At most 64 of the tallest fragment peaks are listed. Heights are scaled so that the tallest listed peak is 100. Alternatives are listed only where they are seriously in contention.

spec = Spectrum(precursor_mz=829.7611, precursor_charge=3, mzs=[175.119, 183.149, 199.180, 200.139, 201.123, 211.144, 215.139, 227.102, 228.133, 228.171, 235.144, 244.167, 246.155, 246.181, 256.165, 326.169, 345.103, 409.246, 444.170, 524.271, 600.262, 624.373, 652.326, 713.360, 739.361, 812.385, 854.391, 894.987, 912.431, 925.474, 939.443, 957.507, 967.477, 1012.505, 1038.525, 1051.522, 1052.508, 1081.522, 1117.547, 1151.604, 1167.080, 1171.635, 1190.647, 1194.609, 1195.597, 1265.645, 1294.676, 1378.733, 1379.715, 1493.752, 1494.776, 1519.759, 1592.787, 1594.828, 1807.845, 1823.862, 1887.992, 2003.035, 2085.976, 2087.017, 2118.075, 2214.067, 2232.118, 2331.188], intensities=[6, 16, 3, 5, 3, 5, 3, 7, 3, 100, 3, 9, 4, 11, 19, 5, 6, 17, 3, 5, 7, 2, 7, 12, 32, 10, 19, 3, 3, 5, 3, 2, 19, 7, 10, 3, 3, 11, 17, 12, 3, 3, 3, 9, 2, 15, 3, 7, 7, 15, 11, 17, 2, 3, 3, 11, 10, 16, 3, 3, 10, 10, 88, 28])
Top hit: (+57.02)-VVNDDVLRPEVLNLDSGADYVK
Estimated confidence: 85%
Other contenders: none
Modifications: carbamidomethylation on the N-terminus | Chemical formula: C108H175N29O38 | Error: -1.5 ppm | Explained intensity: 65% | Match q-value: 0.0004 | Measured neutral mass: 2486.261 Da | Order not fixed by the main ion series: L7-R8, P9-E10, V11-L12, G17-A18, V21-K22
Annotation: int(LN-28) (200.139); int(PE) (227.102); int(LN) (228.133); a_2 (228.171); y_2 (246.181); b_2 (256.165); int(PEV) (326.169); int(NDD) (345.103); y_3 (409.246); int(VNDD) (444.170); y_4 (524.271); b_5 (600.262); y_6 (652.326); y_7 (739.361); y_8 (854.391); y_16^2+ (894.987); y_9 (967.477); y_10 (1081.522); b_10 (1194.609); y_14 (1519.759); y_17 (1887.992); y_18 (2003.035); y_19 (2118.075); y_20 (2232.118); y_21 (2331.188)

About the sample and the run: Sample from Verticillium dahliae JR2. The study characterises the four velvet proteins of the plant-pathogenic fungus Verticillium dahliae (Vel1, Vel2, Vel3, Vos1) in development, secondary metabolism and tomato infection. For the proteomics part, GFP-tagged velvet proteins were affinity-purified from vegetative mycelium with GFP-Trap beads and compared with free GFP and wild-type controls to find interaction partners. Conditions of this sample: strain: JR2; material: mycelium; medium: potato dextrose medium; time: 72 h growth; extract: GFP-Trap affinity pull-down. Proteolytic enzyme: trypsin. Acquisition instrument: Q Exactive HF. These are deconvoluted peaks, so an ion of higher charge, the precursor included, can appear at its 1+ m/z.